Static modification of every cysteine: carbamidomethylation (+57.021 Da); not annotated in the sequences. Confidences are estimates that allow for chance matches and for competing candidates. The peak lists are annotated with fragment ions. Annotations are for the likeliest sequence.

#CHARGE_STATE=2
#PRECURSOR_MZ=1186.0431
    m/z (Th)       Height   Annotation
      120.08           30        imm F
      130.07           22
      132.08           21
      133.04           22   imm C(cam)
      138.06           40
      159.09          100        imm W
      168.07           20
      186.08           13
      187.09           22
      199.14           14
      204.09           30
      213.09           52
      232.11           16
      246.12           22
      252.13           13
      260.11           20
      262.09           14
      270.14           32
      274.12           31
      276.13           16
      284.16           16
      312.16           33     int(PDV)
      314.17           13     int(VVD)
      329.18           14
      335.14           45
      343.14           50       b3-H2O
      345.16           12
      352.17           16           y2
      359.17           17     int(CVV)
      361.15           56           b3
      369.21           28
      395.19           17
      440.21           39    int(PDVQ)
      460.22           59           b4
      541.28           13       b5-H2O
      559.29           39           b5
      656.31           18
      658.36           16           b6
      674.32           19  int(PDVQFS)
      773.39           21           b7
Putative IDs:
1. VTCVVVDVSEEEPDVQFSWF (90%)
PTMs: only the fixed ones | Calculated monoisotopic mass: 2370.0726 Da | Share of listed intensity explained: 50%

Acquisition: Sample: Rattus norvegicus. The sample: method: nanoLC-MS/MS, data-dependent acquisition, label-free. Proteins were cut into peptides with trypsin.